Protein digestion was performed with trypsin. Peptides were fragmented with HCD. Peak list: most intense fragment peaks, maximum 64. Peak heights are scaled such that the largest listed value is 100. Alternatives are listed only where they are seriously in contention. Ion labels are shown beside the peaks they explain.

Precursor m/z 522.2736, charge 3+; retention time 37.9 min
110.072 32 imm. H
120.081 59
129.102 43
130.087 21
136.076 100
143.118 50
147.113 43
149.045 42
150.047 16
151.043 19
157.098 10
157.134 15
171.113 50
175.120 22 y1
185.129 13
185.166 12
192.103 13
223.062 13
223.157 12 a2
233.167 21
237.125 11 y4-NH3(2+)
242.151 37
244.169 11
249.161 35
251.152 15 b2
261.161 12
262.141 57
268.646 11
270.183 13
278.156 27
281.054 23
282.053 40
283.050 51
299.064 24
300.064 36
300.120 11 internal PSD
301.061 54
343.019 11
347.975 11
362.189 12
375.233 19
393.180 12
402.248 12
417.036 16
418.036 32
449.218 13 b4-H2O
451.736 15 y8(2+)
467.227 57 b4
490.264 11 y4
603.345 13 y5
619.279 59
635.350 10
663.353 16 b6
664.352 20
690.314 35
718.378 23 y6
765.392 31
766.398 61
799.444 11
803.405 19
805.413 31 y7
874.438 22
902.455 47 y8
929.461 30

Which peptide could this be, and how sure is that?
{"HLESPVPSDIDISR": "99%"}